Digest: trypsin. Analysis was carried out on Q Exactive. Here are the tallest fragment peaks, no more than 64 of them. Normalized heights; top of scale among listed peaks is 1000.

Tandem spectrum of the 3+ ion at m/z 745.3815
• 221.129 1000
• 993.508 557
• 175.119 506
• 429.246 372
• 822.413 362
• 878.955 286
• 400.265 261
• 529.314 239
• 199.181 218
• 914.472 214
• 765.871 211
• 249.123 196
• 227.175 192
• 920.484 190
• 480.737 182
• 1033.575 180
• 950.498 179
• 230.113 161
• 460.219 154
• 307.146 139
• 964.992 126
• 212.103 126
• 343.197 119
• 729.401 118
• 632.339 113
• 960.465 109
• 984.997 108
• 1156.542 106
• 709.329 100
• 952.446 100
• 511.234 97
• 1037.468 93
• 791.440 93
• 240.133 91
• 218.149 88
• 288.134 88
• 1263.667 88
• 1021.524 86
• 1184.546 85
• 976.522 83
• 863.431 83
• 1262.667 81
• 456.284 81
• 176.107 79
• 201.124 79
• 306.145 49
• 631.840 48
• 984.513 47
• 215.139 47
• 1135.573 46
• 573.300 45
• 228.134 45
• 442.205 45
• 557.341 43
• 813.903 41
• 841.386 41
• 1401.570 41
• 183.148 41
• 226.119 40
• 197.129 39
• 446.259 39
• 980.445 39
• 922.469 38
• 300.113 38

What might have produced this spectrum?
- TFGTAIIIVNEDC[Carbamidomethyl]RDEPKR - confident

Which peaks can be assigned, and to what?
y_1 at 175.12 | internal II-CO at 199.18 | internal GTA-H2O at 212.10 | a_2 at 221.13 | internal II at 227.18 | internal GTA at 230.11 | b_2 at 249.12 | b_3-H2O at 288.13 | b_3 at 306.15 | internal GTAI at 343.20 | y_3 at 400.27 | b_5-H2O at 460.22 | y_7 2+ at 480.74 | y_4 at 529.31 | b_6-H2O at 573.30 | y_11 2+ at 709.33 | y_12 2+ at 765.87 | y_13-NH3 2+ at 813.90 | y_13 2+ at 822.41 | y_14 2+ at 878.96 | y_15 2+ at 914.47 | y_7 at 960.47 | y_16 2+ at 964.99 | y_17-NH3 2+ at 985.00 | y_17 2+ at 993.51

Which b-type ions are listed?
b2 and b3.

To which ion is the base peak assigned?
Ion: a_2. m/z: 221.129. Corresponds to the first 2 residues (TF), charge 1+, minus CO.